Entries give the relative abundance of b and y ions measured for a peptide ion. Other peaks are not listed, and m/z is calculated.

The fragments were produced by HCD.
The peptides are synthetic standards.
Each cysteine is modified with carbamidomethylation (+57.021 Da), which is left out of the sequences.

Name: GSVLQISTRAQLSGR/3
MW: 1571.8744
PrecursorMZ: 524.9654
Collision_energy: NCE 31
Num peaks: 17
145.061 21 b_2
175.119 75 y_1
232.140 11 y_2
244.129 138 b_3
319.172 29 y_3
357.213 52 b_4
394.230 9 y_7^2
432.257 32 y_4
444.754 55 y_8^2
485.272 25 b_5
488.270 392 y_9^2
544.812 700 y_10^2
598.356 10 b_6
608.841 999 y_11^2
631.352 28 y_6
665.383 711 y_12^2
714.918 99 y_13^2

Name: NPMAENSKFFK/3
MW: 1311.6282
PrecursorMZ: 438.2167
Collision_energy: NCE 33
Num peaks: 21
147.113 861 y_1
212.103 109 b_2
221.128 78 y_3^2
285.176 38 y_4^2
294.181 564 y_2
328.692 162 y_5^2
343.143 52 b_3
385.713 241 y_6^2
414.181 22 b_4
441.250 999 y_3
450.235 271 y_7^2
485.753 865 y_8^2
543.223 28 b_5
551.273 342 y_9^2
569.345 168 y_4
599.800 107 y_10^2
656.377 227 y_5
770.420 319 y_6
899.462 218 y_7
970.499 250 y_8
1101.540 51 y_9

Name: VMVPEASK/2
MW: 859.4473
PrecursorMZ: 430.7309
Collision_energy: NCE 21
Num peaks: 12
231.116 898 b_2
234.145 11 y_2
266.142 20 y_5^2
305.182 29 y_3
315.676 82 y_6^2
330.185 167 b_3
381.197 13 y_7^2
427.237 6 b_4
434.225 14 y_4
531.277 993 y_5
630.346 999 y_6
761.386 271 y_7

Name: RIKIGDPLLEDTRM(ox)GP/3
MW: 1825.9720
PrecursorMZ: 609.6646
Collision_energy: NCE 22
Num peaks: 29
116.071 99 y_1
173.092 39 y_2
270.192 41 b_2
320.127 52 y_3
342.214 545 b_6^2
390.740 55 b_7^2
398.287 21 b_3
411.177 27 y_7^2
447.282 921 b_8^2
467.719 128 y_8^2
476.229 58 y_4
503.824 999 b_9^2
511.371 25 b_4
524.261 19 y_9^2
568.345 403 b_10^2
572.787 773 y_10^2
577.276 331 y_5
625.859 502 b_11^2
676.383 59 b_12^2
683.420 432 b_6
692.303 296 y_6
754.433 91 b_13^2
821.346 587 y_7
827.951 38 b_14^2
856.462 89 b_15^2
934.430 351 y_8
1006.641 27 b_9
1047.514 17 y_9
1144.567 135 y_10

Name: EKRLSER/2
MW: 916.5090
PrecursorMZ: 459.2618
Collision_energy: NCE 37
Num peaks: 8
175.119 999 y_1
304.162 94 y_2
330.693 118 y_5^2
391.194 125 y_3
394.741 967 y_6^2
414.246 86 b_3
504.278 500 y_4
743.405 225 b_6

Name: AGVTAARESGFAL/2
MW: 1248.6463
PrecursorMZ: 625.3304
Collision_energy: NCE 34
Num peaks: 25
129.066 104 b_2
132.102 875 y_1
203.139 999 y_2
228.134 294 b_3
329.182 235 b_4
350.207 23 y_3
400.219 92 b_5
422.220 7 b_9^2
450.730 43 b_10^2
461.243 7 y_9^2
471.256 18 b_6
524.265 34 b_11^2
559.783 13 b_12^2
627.357 106 b_7
756.400 76 b_8
779.405 141 y_7
843.432 112 b_9
850.442 474 y_8
900.453 852 b_10
921.479 579 y_9
1022.527 855 y_10
1047.522 739 b_11
1118.559 255 b_12
1121.595 36 y_11
1178.616 31 y_12

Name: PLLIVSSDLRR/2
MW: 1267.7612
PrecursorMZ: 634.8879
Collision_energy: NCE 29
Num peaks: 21
175.119 760 y_1
211.144 838 b_2
324.228 999 b_3
331.220 22 y_2
367.201 40 y_6^2
416.735 45 y_7^2
437.312 480 b_4
444.304 651 y_3
473.277 180 y_8^2
529.819 489 y_9^2
536.381 170 b_5
559.331 66 y_4
586.362 263 y_10^2
623.413 65 b_6
646.363 104 y_5
733.395 280 y_6
825.472 209 b_8
832.464 358 y_7
945.548 170 y_8
1058.632 139 y_9
1094.657 275 b_10

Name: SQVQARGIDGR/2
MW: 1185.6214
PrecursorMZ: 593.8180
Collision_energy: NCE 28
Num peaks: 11
175.119 16 y_1
216.098 64 b_2
232.140 999 y_2
315.166 37 b_3
347.167 10 y_3
517.273 36 y_5
670.363 16 b_6
727.385 31 b_7
840.469 11 b_8
955.496 924 b_9
1012.517 17 b_10

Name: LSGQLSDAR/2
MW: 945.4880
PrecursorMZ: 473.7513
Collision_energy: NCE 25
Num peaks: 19
175.119 25 y_1
201.123 472 b_2
224.611 3 y_4^2
246.156 371 y_2
258.145 22 b_3
281.153 3 y_5^2
345.182 39 y_6^2
361.183 89 y_3
373.693 55 y_7^2
386.203 207 b_4
417.209 80 y_8^2
448.215 543 y_4
499.287 77 b_5
561.299 662 y_5
586.320 5 b_6
689.358 118 y_6
701.346 41 b_7
746.379 999 y_7
833.411 717 y_8

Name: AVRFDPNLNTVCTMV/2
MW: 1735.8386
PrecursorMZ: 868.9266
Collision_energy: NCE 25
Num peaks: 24
171.113 27 b_2
249.127 332 y_2
327.214 57 b_3
350.174 144 y_3
457.248 66 b_8^2
474.282 30 b_4
510.205 402 y_4
514.270 155 b_9^2
564.793 534 b_10^2
589.309 483 b_5
609.273 66 y_5
614.328 227 b_11^2
694.343 109 b_12^2
744.867 160 b_13^2
800.405 153 b_7
810.387 65 b_14^2
824.364 40 y_7
913.489 457 b_8
1027.532 305 b_9
1128.580 289 b_10
1148.544 73 y_10
1227.648 999 b_11
1387.679 260 b_12
1488.726 199 b_13

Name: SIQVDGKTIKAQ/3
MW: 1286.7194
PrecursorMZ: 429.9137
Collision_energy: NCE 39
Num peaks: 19
147.076 999 y_1
201.123 259 b_2
218.114 555 y_2
230.150 19 y_4^2
329.182 101 b_3
344.721 43 y_6^2
346.208 792 y_3
373.232 86 y_7^2
430.745 85 y_8^2
459.293 171 y_4
471.766 12 b_9^2
480.280 27 y_9^2
544.309 8 y_10^2
560.340 238 y_5
688.435 26 y_6
745.457 62 y_7
860.484 99 y_8
942.525 7 b_9
959.552 11 y_9

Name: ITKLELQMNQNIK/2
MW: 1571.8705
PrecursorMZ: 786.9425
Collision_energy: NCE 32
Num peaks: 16
147.113 506 y_1
215.139 299 b_2
260.197 74 y_2
374.240 244 y_3
456.318 492 b_4
502.298 118 y_4
616.341 395 y_5
679.877 572 y_11^2
698.445 101 b_6
730.401 477 y_12^2
747.382 593 y_6
875.440 518 y_7
988.524 797 y_8
1117.567 999 y_9
1230.651 838 y_10
1313.688 82 b_11

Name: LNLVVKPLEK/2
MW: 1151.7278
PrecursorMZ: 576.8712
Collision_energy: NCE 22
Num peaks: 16
147.113 182 y_1
228.134 947 b_2
341.218 783 b_3
406.766 30 y_7^2
440.287 401 b_4
463.308 935 y_8^2
486.292 323 y_4
520.329 400 y_9^2
539.355 158 b_5
614.387 429 y_5
667.450 31 b_6
713.456 999 y_6
812.524 708 y_7
877.587 27 b_8
925.608 361 y_8
1006.630 136 b_9